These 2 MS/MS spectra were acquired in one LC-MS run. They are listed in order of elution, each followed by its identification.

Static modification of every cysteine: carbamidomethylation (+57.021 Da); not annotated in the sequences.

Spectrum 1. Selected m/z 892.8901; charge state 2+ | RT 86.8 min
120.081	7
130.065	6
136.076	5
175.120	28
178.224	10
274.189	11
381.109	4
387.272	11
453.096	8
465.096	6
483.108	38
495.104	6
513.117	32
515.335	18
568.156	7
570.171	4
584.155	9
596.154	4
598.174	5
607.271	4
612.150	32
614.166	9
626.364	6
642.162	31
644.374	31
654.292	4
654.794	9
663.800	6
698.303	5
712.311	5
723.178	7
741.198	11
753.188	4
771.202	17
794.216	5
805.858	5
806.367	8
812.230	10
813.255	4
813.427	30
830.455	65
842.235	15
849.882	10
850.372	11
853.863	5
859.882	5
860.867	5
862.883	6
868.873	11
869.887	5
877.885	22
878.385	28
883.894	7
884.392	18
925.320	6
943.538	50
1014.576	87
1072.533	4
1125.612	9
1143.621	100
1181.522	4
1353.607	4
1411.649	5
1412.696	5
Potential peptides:
1. SSAVDEEALWEQLVR plus an iron(III) ion in place of three protons (+52.911 Da), site not determined [fairly confident]
Peak annotations: 175.120 (y1), 274.189 (y2), 387.272 (y3), 495.104 (b5-H2O), 513.117 (b5), 515.335 (y4), 614.166 (a6), 626.364 (y5-H2O), 642.162 (b6), 644.374 (y5), 753.188 (b7-H2O), 771.202 (b7), 805.858 (y13(2+)), 813.427 (y6-NH3), 830.455 (y6), 842.235 (b8), 943.538 (y7), 1014.576 (y8), 1125.612 (y9-H2O), 1143.621 (y9)

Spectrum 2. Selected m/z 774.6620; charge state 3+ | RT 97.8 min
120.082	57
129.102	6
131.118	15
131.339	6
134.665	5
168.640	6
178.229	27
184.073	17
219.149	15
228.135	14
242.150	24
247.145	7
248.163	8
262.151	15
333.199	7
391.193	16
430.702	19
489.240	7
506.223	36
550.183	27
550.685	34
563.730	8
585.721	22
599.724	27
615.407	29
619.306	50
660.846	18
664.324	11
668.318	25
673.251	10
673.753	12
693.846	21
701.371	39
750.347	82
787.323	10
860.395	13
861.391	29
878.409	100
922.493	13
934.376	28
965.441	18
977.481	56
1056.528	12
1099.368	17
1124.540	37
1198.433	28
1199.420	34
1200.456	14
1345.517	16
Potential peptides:
1. LQGM[Oxidation]ENLEDVFVQMLDESR + an iron(III) ion in place of three protons (+52.911 Da) (site open) [fairly confident]
Peak annotations: 120.082 (immonium F), 219.149 (int VF-CO), 228.135 (int NL), 242.150 (b2), 247.145 (int VF), 262.151 (y2), 391.193 (y3), 430.702 (y7-H2O(2+)), 489.240 (y8(2+)), 506.223 (y4), 619.306 (y5), 750.347 (y6), 860.395 (y7-H2O), 861.391 (y7-NH3), 878.409 (y7), 977.481 (y8), 1099.368 (b9), 1124.540 (y9), 1198.433 (b10), 1345.517 (b11)

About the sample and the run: The proteins had been digested by trypsin. Mass spectrometer: Orbitrap Fusion Lumos. Fragmentation method: HCD.